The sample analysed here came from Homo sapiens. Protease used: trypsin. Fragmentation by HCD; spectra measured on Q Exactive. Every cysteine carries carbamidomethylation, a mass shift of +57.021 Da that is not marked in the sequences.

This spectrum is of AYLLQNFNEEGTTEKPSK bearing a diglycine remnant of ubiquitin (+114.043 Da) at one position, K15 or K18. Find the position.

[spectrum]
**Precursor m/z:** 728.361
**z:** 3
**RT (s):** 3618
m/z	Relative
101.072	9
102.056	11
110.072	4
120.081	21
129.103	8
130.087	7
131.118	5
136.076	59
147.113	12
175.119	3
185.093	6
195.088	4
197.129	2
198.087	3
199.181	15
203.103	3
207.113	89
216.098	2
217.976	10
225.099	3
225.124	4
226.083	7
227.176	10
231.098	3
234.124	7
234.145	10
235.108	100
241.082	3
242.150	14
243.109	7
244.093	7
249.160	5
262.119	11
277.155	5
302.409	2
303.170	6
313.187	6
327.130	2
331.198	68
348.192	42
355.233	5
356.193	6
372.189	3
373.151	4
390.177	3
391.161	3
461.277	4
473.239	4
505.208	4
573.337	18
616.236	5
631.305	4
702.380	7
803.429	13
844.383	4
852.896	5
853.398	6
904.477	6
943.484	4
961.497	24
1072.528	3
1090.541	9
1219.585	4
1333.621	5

With the modification on K15 there is a fit to y1 at 147.113, y2 at 234.145 and y3 at 331.198; with it on K18 there is not. Site: K15. Peptide: AYLLQNFNEEGTTEK[+114.0429]PSK.

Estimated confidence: secure, 99%
Peak assignments: 235.108 b2, 207.113 a2, 331.198 y3, 136.076 immonium Y, 348.192 b3, 961.497 y8, 120.081 immonium F, 573.337 y4, 199.181 internal LL-CO, 242.150 internal LQ, 803.429 y6, 147.113 y1, 262.119 internal NF, 102.056 immonium E, 227.176 internal LL, 234.145 y2, 101.072 immonium Q, 1090.541 y9, 129.103 y1-H2O, 226.083 internal NE-H2O, 702.380 y5, 130.087 y1-NH3, 243.109 internal QN, 244.093 internal NE, 234.124 internal NF-CO, 904.477 y7, 356.193 internal LQN, 313.187 y3-H2O, 185.093 internal PS, 853.398 y14-H2O(2+) M+1, 1333.621 y11, 249.160 internal YL-CO, 852.896 y14-H2O(2+), 355.233 internal LLQ, 277.155 internal YL, 1219.585 y10, 461.277 b4, 473.239 internal TEK[+114.0429], 505.208 internal NFNE, 373.151 internal FNE-H2O, 943.484 y8-H2O, 1072.528 y9-H2O, 390.177 internal QNF, 372.189 internal EK[+114.0429], 391.161 internal FNE, 231.098 internal TE, 203.103 internal TT, 216.098 internal NE-CO